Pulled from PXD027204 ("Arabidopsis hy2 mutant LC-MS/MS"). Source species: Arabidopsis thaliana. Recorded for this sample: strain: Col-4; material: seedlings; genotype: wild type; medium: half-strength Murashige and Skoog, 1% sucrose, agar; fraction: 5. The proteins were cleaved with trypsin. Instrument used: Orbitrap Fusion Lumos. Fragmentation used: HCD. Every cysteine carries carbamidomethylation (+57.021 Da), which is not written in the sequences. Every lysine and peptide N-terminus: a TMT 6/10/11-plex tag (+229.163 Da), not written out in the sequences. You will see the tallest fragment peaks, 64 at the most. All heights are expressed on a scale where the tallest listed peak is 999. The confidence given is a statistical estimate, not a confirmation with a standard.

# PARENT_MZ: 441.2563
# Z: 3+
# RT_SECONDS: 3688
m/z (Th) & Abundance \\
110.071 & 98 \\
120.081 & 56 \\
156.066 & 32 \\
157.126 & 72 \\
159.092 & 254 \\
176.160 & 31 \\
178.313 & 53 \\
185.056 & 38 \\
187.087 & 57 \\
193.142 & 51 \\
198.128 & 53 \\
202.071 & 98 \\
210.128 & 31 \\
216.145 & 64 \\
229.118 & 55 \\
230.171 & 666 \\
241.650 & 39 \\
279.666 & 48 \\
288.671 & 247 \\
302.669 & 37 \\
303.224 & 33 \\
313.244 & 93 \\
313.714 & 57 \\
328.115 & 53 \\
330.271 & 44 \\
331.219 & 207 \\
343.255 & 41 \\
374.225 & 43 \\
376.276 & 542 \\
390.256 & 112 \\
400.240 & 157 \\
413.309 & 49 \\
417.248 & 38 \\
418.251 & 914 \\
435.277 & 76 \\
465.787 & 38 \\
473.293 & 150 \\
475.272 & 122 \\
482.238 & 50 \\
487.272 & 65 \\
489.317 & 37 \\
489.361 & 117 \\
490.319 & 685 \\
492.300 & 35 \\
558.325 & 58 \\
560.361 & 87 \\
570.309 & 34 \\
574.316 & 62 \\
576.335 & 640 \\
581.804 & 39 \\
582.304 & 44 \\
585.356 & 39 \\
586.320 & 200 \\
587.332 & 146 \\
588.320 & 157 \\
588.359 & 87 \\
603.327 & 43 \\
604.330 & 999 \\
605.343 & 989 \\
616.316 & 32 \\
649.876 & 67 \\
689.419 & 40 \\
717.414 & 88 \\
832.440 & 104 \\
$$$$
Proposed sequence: TSWLDNK
Assignment confidence: 99%
Precursor mass error: +2.1 ppm
Intensity explained: 74%
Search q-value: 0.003
Residues whose order the peaks leave open: none
Peak labels:
| m/z | ion |
|---|---|
| 376.28 | y1+ |
| 490.32 | y2+ |
| 605.34 | y3+ |
| 331.22 | b1+ |
| 418.25 | b2+ |
| 604.33 | b3+ |
| 717.41 | b4+ |
| 832.44 | b5+ |
| 473.29 | y2-NH3+ |
| 587.33 | y3-H2O+ |
| 588.32 | y3-NH3+ |
| 487.27 | y6-H2O++ |
| 400.24 | b2-H2O+ |
| 586.32 | b3-H2O+ |
| 303.22 | a1+ |
| 390.26 | a2+ |
| 576.34 | a3+ |
| 689.42 | a4+ |
| 229.12 | int. LD |
| 159.09 | W immonium |
| 230.17 | tag ion |